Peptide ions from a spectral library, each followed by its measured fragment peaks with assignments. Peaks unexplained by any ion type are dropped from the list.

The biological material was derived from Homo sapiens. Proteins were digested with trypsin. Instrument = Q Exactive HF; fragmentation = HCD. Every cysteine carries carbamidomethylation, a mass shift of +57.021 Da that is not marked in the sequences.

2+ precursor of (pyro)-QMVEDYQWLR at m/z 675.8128
101.072|68 = immonium Q
102.055|37 = immonium E
136.076|84 = immonium Y
159.091|39 = immonium W
175.119|100 = y1
288.201|37 = y2
342.146|40 = b3
474.282|33 = y3
602.336|24 = y4
765.411|52 = y5
880.432|57 = y6
1009.478|44 = y7
How sure: 0.99

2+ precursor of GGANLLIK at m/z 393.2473
115.050|11 = b2
129.102|77 = y1-H2O
130.086|53 = y1-NH3
147.113|100 = y1
158.092|7 = a3
186.087|11 = b3
260.197|19 = y2
299.171|6 = internal-ANL
341.217|8 = internal-NLL
373.282|7 = y3
486.365|7 = y4
600.410|16 = y5
671.443|10 = y6
How sure: 0.99

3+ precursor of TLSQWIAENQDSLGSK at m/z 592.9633
101.071|50 = immonium Q
102.055|33 = immonium E
129.102|91 = y1-H2O
130.087|36 = y1-NH3
147.113|80 = y1
159.091|48 = immonium W
187.144|100 = a2
197.129|27 = b2-H2O
215.139|89 = b2
284.165|21 = b3-H2O
291.166|28 = y3
404.249|16 = y4
491.281|20 = y5
524.754|27 = y10^2+
606.313|27 = y6
616.301|28 = b5
734.367|17 = y7
848.413|27 = y8
977.445|20 = y9
1031.463|16 = y10-NH3
1048.493|57 = y10
How sure: 0.99